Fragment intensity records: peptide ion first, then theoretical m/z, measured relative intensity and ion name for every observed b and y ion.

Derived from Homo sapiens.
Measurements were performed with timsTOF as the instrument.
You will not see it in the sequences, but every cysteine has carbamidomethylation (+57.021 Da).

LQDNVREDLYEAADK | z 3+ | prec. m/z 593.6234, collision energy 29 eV
> 333.177,33 (y3)
> 404.214,72 (y4)
> 533.257,40 (y5)
> 654.825,19 (y11(2+))
> 696.320,32 (y6)
> 711.847,41 (y12(2+))
> 769.360,100 (y13(2+))
> 809.404,33 (y7)
> 833.389,43 (y14(2+))
> 924.431,13 (y8)
> 970.459,18 (b8)

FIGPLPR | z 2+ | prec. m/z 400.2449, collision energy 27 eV
> 261.160,40 (b2)
> 272.172,26 (y2)
> 385.256,21 (y3)
> 482.309,56 (y4)
> 539.330,100 (y5)
> 652.414,36 (y6)

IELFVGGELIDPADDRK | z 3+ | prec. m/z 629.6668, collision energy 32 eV
> 303.214,56 (y2)
> 351.182,100 (y6(2+))
> 356.218,6 (b3)
> 503.286,14 (b4)
> 533.268,64 (y4)
> 602.355,15 (b5)
> 604.305,30 (y5)
> 614.812,69 (y11(2+))
> 643.323,56 (y12(2+))
> 692.857,61 (y13(2+))
> 701.358,67 (y6)
> 716.398,32 (b7)
> 766.391,51 (y14(2+))
> 816.385,71 (y7)
> 822.933,44 (y15(2+))
> 929.469,29 (y8)
> 958.524,46 (b9)

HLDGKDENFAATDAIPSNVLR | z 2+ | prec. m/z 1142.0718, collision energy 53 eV
> 551.294,100 (b5)
> 588.346,55 (y5)
> 666.321,62 (b6)
> 685.399,93 (y6)
> 798.483,80 (y7)
> 869.520,24 (y8)
> 1056.474,24 (b9)

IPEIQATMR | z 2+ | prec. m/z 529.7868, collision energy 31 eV
> 211.144,59 (b2)
> 306.159,66 (y2)
> 340.187,72 (b3)
> 407.207,100 (y3)
> 453.271,59 (b4)
> 478.244,54 (y4)
> 581.329,43 (b5)
> 606.303,83 (y5)
> 719.387,74 (y6)
> 753.414,62 (b7)
> 848.429,81 (y7)
> 884.455,47 (b8)
> 945.482,90 (y8)

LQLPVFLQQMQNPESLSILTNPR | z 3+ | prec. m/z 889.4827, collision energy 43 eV
> 242.150,21 (b2)
> 272.172,50 (y2)
> 386.215,34 (y3)
> 457.277,96 (y8(2+))
> 487.262,68 (y4)
> 551.355,17 (b5)
> 600.346,100 (y5)
> 613.841,67 (y11(2+))
> 698.424,52 (b6)
> 713.430,42 (y6)
> 800.412,60 (y14(2+))
> 800.462,78 (y7)
> 811.508,46 (b7)
> 864.441,49 (y15(2+))
> 913.547,51 (y8)
> 928.470,59 (y16(2+))
> 939.566,45 (b8)
> 1067.625,47 (b9)
> 1198.665,52 (b10)
> 1226.674,66 (y11)
> 1277.178,68 (y22(2+))
> 1326.724,52 (b11)
> 1440.767,78 (b12)
> 1599.816,71 (y14)

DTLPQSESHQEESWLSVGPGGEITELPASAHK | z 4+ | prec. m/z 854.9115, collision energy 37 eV
> 427.219,43 (b4)
> 442.241,28 (y4)
> 513.278,43 (y5)
> 555.277,43 (b5)
> 598.320,58 (y11(2+))
> 610.331,56 (y6)
> 626.776,30 (b11(2+))
> 626.830,39 (y12(2+))
> 642.309,12 (b6)
> 703.867,67 (y14(2+))
> 723.415,5 (y7)
> 732.378,28 (y15(2+))
> 734.813,27 (b13(2+))
> 781.912,50 (y16(2+))
> 825.428,80 (y17(2+))
> 827.853,37 (b14(2+))
> 852.457,47 (y8)
> 881.970,42 (y18(2+))
> 884.395,43 (b15(2+))
> 927.911,81 (b16(2+))
> 953.505,44 (y9)
> 975.010,100 (y19(2+))
> 1005.956,22 (b18(2+))
> 1066.589,15 (y10)
> 1147.569,37 (y22(2+))
> 1195.632,14 (y11)
> 1252.653,36 (y12)

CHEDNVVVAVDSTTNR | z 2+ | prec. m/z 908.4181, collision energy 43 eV
> 298.097,31 (b2)
> 390.210,60 (y3)
> 427.139,75 (b3)
> 578.289,45 (y5)
> 656.209,61 (b5)
> 693.316,100 (y6)
> 755.278,59 (b6)
> 792.385,39 (y7)
> 854.346,67 (b7)
> 863.422,70 (y8)
> 953.415,50 (b8)
> 962.490,63 (y9)
> 1024.452,43 (b9)
> 1061.559,38 (y10)
> 1160.627,55 (y11)
> 1238.547,9 (b11)
> 1389.697,62 (y13)
> 1518.740,84 (y14)

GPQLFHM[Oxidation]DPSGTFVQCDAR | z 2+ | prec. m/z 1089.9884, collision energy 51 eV
> 283.140,89 (b3)
> 521.214,65 (y4)
> 543.293,89 (b5)
> 680.352,100 (b6)
> 748.341,72 (y6)
> 827.387,61 (b7)
> 942.414,73 (b8)
> 1237.563,78 (y11)

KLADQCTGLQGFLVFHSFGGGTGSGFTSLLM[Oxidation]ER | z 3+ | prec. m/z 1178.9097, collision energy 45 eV
> 428.250,36 (b4)
> 451.197,17 (y3)
> 660.324,100 (b12(2+))
> 677.365,17 (y5)
> 716.340,38 (b6)
> 865.445,40 (y7)
> 908.464,18 (b16(2+))
> 928.933,50 (y18(2+))
> 1052.002,39 (y20(2+))
> 1161.570,38 (b22(2+))
> 1213.588,32 (y11)
> 1319.641,31 (b12)
> 1428.679,36 (y14)
> 1485.700,10 (y15)